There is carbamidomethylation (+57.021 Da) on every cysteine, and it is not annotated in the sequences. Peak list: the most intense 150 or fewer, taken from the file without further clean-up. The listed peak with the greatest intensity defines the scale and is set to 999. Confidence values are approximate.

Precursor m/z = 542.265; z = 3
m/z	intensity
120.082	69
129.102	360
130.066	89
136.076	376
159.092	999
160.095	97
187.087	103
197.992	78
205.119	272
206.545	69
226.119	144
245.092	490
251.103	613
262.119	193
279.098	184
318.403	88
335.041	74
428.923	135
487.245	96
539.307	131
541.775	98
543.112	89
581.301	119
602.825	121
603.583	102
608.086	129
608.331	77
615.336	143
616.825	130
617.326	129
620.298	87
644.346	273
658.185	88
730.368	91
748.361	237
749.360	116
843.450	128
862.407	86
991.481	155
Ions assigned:
* 262.119 = y2 +WG
* 620.298 = y5 +RAM
* 748.361 = y6 +Q
* 991.481 = y9 +SGV
* 279.098 = b2 +DY
* 581.301 = b10^2+
* 616.825 = b11^2+ +A
* 251.103 = a2
* 487.245 = internal QRAM
* 136.076 = Imm-Y
* 159.092 = Imm-W
* 160.095 = Imm-W M+1
* 617.326 = b11^2+ M+1
* 749.360 = y6 M+1
Proposed peptides:
- DYNKLSGVQRAMWG (0.99)
Mods: none
Calculated mass: 1623.7828 Da
Intensity explained: 50%
Backbone bonds with an ion: 7 of 13
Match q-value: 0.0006
From protein: 28S ribosomal protein S14, mitochondrial (LOC113492911, A0A7E5VDQ9)
Residues: 117-130
Protein's organism: Trichoplusia ni
Precursor neutral mass: 1623.773 Da

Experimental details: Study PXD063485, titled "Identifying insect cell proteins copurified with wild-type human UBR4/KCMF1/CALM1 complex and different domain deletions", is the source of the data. Sample organism: Trichoplusia ni. Conditions of this sample: strain: High Five cells; material: purified recombinant human UBR4/KCMF1/CALM1 complex with copurified insect proteins; extract: HisTrap affinity and size-exclusion purification. The proteins had been digested by Asp-N. The mass spectrometer used was Orbitrap Exploris 480, with HCD as the fragmentation method.